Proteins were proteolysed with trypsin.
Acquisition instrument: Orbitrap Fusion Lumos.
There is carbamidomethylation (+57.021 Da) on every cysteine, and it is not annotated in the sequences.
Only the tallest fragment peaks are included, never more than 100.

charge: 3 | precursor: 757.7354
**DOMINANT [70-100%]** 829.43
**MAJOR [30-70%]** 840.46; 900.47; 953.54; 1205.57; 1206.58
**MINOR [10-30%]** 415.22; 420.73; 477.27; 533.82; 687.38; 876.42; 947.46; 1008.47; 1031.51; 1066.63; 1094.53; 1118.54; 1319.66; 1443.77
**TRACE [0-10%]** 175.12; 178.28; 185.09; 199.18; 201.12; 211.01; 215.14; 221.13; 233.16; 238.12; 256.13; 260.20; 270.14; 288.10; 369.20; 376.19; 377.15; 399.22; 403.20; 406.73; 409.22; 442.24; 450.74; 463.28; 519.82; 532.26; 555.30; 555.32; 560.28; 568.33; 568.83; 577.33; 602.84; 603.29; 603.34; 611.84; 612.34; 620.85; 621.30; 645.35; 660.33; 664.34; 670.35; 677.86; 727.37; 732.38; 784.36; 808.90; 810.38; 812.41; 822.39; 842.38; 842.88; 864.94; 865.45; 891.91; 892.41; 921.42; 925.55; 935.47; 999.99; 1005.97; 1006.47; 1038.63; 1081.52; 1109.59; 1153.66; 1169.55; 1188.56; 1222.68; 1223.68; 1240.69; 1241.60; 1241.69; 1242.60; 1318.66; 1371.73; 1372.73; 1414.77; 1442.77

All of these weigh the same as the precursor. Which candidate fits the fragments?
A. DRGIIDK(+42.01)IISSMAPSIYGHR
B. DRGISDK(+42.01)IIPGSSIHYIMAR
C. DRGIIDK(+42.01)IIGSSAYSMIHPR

Best fit: A
Totals of matched b and y ions: 29 for A, 2 for B and 13 for C.

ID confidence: probable
Peak identities:
829.43	y7
953.54	b8
840.46	b7
900.47	y8
1206.58	y11 13C
1205.57	y11
415.22	y7++
477.27	b8++
420.73	b7++
1118.54	y10
533.82	b9++
1031.51	y9
1443.77	b13 13C
1066.63	b9
1319.66	y12 13C
1318.66	y12
532.26	y4
670.35	b6
732.38	y6
1442.77	b13
1223.68	b11-H2O 13C
1222.68	b11-H2O
1241.69	b11 13C
1240.69	b11
612.34	b11-H2O++ 13C
450.74	y8++
925.55	a8
611.84	b11-H2O++
577.33	b10++
175.12	y1
1372.73	b12 13C
555.32	b5
1371.73	b12
369.20	y3
256.13	internal APS
1153.66	b10
645.35	y5
568.83	b10-H2O++ 13C
568.33	b10-H2O++
603.29	y11++
399.22	internal IDK(+42.01)
238.12	internal APS-H2O
1414.77	a13
377.15	internal SSMA
1038.63	a9
185.09	internal PS
201.12	internal IS
442.24	b4
812.41	y7-NH3
620.85	b11++